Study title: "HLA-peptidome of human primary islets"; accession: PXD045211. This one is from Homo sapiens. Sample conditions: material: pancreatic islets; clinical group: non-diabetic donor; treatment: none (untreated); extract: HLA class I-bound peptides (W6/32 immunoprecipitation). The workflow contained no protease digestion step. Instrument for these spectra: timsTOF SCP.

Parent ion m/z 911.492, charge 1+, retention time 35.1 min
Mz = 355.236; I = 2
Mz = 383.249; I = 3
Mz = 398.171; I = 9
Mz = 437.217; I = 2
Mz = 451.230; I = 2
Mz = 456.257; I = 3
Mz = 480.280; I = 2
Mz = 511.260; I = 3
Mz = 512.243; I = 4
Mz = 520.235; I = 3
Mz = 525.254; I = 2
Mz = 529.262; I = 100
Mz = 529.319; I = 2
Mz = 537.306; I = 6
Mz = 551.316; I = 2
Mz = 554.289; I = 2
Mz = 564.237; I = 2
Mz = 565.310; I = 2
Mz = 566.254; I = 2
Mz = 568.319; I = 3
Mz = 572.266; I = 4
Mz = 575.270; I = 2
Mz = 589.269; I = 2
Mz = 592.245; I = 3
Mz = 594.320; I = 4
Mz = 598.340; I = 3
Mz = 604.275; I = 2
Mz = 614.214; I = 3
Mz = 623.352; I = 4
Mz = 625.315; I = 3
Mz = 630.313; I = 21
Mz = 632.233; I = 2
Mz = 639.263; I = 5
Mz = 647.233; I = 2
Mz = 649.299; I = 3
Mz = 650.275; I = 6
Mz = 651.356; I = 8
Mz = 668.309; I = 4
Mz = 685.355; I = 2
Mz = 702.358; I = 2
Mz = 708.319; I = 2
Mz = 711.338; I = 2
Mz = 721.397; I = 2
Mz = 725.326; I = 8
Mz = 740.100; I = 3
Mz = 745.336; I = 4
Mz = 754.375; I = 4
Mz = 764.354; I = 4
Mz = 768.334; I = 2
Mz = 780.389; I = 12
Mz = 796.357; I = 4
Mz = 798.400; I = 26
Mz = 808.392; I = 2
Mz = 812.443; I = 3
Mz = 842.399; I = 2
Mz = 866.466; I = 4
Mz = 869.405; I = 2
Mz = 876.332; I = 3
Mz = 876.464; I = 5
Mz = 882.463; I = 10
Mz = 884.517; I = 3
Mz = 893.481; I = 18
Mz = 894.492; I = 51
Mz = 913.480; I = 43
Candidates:
- IPATPGNEI [99%]
Modifications: none; Matched intensity: 46%; Backbone bonds with an ion: 7 of 8; Protein match: GMP synthase [glutamine-hydrolyzing] (GMPS, P49915); Location: 649-657; Taxon: Homo sapiens; Precursor neutral mass: 910.485 Da; Residues whose order the peaks leave open: P2-A3
Peak labels: 529.262 -> y5, 630.313 -> y6, 798.400 -> y8, 480.280 -> b5, 537.306 -> b6, 651.356 -> b7, 780.389 -> b8, 511.260 -> y5-H2O, 512.243 -> y5-NH3, 623.352 -> a7, 893.481 -> p-H2O, 398.171 -> PGNE internal